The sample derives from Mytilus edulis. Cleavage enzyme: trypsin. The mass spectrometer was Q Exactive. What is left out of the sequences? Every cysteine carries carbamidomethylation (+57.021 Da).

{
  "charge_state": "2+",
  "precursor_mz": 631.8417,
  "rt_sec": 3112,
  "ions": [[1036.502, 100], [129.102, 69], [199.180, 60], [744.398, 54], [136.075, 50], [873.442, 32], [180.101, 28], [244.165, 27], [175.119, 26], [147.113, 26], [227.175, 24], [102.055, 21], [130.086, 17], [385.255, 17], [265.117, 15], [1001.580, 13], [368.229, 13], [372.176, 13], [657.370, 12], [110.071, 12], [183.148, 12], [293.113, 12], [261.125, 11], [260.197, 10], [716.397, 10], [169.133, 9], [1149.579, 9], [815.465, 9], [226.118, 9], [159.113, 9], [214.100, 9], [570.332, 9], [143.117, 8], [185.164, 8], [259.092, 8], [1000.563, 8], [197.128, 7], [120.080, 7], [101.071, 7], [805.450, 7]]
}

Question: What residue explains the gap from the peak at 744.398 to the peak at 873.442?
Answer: Taking the difference yields 129.044, in agreement with glutamate (E), residue mass 129.043.

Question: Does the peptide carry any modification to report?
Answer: No, none to report.

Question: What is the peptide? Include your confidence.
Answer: {"IIYESSGQPIR": "confident, 99%"}

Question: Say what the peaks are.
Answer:
175.119: y1
385.255: y3
570.332: y5
657.370: y6
744.398: y7
873.442: y8
1036.502: y9
1149.579: y10
227.175: b2
368.229: y3-17
199.180: a2
226.118: internal QP
265.117: internal YE-28
293.113: internal YE
101.071: imm. Q
102.055: imm. E
136.075: imm. Y

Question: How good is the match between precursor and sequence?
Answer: Computed m/z 631.8406, giving +1.7 ppm error.